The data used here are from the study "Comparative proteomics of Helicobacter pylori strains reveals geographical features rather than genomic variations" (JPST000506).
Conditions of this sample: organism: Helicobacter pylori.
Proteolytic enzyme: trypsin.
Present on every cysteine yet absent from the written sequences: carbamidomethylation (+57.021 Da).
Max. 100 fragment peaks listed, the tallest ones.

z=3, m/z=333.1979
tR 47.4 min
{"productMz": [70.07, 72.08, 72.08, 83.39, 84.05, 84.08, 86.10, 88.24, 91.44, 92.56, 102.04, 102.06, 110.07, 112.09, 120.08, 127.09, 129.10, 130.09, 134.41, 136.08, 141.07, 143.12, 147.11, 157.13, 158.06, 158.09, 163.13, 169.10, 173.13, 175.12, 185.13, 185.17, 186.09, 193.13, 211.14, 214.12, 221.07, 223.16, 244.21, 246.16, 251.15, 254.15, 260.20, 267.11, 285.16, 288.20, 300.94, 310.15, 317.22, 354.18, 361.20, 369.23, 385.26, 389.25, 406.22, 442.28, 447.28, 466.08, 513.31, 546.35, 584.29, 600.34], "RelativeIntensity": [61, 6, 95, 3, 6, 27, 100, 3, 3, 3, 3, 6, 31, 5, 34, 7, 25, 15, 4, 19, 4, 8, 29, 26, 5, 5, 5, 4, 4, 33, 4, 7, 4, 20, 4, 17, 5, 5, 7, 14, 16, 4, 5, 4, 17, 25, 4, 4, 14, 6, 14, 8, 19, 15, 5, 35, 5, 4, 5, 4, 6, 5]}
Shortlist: {"VNALSAGPIR": "99%"}
Theoretical neutral mass: 996.5716 Da
Explained intensity: 53%
Bonds covered: 7 of 9
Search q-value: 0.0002
Species: Helicobacter pylori
Order not fixed by the main ion series: V1-N2, L4-S5
Labelled peaks: {"70.07": "Imm-P", "72.08": "Imm-V", "86.10": "Imm-L/I", "112.09": "Imm-R-NH3", "157.13": "internal AL-CO", "158.09": "y_1-NH3", "175.12": "y_1", "185.13": "internal AL", "186.09": "internal NA", "193.13": "y_3^2+", "211.14": "internal PI", "214.12": "b_2", "285.16": "b_3", "288.20": "y_2", "385.26": "y_3", "442.28": "y_4", "513.31": "y_5"}